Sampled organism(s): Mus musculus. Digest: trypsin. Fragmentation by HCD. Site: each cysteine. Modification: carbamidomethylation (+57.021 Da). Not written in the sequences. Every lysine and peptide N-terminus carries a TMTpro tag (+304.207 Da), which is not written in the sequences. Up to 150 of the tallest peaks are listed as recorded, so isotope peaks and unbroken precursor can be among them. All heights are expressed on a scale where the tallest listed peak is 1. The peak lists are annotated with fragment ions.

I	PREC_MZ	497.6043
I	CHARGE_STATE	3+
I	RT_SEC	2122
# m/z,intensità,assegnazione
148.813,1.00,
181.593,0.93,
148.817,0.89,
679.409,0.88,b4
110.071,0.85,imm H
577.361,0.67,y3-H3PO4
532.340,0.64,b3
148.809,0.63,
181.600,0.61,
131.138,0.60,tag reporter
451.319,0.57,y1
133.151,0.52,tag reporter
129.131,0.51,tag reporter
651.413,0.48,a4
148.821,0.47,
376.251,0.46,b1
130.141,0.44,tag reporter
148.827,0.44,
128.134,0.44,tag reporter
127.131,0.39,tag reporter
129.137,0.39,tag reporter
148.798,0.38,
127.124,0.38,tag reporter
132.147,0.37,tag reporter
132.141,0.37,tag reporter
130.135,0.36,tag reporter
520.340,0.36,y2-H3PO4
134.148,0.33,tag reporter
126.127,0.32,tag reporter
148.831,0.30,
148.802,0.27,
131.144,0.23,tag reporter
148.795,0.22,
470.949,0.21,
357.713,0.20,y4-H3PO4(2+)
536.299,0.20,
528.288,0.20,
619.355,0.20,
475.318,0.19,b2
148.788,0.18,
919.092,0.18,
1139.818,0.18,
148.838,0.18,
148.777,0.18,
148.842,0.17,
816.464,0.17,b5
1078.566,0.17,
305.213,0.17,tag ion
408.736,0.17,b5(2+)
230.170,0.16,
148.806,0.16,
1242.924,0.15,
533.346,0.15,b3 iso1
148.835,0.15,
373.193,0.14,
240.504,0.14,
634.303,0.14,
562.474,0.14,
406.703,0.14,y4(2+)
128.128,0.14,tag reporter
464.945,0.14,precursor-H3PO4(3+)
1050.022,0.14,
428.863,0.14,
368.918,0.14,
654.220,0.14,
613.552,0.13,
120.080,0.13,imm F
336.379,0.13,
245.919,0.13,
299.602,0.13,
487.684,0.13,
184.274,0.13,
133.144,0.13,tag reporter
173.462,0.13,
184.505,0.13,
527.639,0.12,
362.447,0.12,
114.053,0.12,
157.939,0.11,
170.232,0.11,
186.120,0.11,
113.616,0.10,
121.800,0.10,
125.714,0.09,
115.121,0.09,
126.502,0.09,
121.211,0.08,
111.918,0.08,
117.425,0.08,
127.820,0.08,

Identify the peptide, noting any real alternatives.
* AVGFHGS[Phospho]K (0.99)